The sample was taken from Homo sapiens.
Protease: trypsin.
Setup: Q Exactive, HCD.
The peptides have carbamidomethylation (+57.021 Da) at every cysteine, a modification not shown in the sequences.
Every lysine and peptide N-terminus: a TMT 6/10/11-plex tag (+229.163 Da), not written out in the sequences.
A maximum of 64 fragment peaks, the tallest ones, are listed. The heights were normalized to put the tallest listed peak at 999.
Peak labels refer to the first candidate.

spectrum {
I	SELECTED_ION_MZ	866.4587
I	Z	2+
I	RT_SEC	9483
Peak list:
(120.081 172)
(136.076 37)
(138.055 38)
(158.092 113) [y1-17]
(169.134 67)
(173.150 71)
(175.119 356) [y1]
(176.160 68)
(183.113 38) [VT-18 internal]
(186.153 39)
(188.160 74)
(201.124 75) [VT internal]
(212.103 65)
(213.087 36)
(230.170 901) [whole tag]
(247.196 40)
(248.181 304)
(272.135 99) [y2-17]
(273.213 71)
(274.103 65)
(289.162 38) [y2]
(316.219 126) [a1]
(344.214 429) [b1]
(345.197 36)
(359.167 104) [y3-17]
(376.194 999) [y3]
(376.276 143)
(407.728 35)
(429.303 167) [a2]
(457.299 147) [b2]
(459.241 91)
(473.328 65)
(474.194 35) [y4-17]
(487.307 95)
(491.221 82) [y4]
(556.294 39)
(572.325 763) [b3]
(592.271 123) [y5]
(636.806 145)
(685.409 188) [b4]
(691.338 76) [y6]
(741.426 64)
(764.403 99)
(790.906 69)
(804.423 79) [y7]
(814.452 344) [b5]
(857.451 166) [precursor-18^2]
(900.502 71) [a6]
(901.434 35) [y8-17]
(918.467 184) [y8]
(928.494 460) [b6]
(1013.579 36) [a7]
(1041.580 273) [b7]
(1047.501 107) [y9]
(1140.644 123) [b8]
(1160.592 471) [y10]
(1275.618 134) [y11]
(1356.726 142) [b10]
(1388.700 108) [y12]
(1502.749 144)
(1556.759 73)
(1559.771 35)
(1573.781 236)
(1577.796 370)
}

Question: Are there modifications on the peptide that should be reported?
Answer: No.

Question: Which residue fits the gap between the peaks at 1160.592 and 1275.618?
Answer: Difference 115.026, in line with aspartate (D) (residue mass 115.027).

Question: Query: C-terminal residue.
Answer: Residue: arginine (R).

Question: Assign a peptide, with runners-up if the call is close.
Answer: NLDLENLVTDSNR
Est. probability: 99%